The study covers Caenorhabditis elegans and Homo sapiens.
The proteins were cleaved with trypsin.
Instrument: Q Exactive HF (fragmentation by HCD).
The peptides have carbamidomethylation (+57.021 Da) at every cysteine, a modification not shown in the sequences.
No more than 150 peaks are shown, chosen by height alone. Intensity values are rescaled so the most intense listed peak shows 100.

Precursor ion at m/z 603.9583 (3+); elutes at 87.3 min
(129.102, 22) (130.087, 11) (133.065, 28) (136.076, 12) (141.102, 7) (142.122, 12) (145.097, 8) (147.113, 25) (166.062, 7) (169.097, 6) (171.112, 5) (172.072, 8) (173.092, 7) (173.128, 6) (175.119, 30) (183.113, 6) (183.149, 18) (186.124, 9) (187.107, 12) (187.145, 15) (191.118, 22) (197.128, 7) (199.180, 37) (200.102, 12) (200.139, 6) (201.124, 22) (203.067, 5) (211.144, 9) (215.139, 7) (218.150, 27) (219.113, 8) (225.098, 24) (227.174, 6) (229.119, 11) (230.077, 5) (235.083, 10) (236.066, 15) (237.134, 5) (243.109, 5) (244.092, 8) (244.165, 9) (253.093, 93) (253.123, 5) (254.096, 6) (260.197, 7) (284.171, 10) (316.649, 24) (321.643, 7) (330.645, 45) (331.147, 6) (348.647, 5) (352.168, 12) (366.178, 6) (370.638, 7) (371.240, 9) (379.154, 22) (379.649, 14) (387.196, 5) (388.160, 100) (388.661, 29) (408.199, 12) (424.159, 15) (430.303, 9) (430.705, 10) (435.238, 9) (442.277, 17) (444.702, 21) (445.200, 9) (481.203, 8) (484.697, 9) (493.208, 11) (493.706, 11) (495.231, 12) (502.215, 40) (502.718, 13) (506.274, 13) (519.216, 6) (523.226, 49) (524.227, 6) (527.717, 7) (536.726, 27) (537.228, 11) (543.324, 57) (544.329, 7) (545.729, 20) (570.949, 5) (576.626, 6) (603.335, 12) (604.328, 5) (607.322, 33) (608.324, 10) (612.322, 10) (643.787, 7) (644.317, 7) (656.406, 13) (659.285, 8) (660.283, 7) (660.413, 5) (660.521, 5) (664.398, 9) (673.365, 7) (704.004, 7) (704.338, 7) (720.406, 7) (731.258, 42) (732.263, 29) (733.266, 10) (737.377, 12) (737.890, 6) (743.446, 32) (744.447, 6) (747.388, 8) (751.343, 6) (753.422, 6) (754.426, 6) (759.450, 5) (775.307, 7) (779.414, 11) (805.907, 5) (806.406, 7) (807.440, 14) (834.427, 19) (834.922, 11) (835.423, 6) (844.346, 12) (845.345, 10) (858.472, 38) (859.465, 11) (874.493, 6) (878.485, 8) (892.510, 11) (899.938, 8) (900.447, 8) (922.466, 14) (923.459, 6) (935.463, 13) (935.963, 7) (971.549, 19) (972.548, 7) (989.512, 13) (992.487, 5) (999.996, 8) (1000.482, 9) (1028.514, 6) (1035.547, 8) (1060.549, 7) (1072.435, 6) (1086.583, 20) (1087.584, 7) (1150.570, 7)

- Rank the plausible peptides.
  DHGNVHDLDSLTALM[Oxidation]R [99%]

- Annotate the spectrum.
  b7(2+) (388.16), b2 (253.09), y5-CH4SO (543.32), b5 (523.23), b6(2+) (330.65), b9(2+) (502.22), y8-CH4SO (858.47), y5 (607.32), y1 (175.12), b7(2+)+i (388.66), b10-H2O(2+) (536.73), a2 (225.10), b7-H2O(2+) (379.15), b8(2+) (444.70), b10(2+) (545.73), y10-CH4SO (1086.58), y9-CH4SO (971.55), y4-CH4SO (442.28), b4 (424.16), y8 (922.47), b7-NH3(2+) (379.65), y7 (807.44), y4 (506.27), y6-CH4SO (656.41), b9(2+)+i (502.72), int. HGNV (408.20), a5 (495.23), b9-H2O(2+) (493.21), b9-H2O(2+)+i (493.71), b10-H2O(2+)+i (537.23), b2-H2O (235.08), y11-CH4SO(2+) (612.32), y5+i (608.32), b8(2+)+i (445.20), y3 (435.24), y3-CH4SO (371.24), y9 (1035.55), int. HDLD (481.20), y5-CH4SO+i (544.33), y10 (1150.57), y9-CH4SO+i (972.55), y10-CH4SO+i (1087.58), b7 (775.31), b6-H2O(2+) (321.64), y6 (720.41), b12-H2O(2+) (643.79), y11(2+) (644.32), b2+i (254.10), b5+i (524.23), int. HDL (366.18), b10-H2O (1072.44), b6(2+)+i (331.15)

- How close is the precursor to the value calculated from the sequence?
  The error is +3.0 ppm relative to the theoretical m/z of 603.9565.

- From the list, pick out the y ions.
  y1, y3, y4, y5, y6, y7, y8, y9, y10 and y11.

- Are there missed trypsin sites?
  None.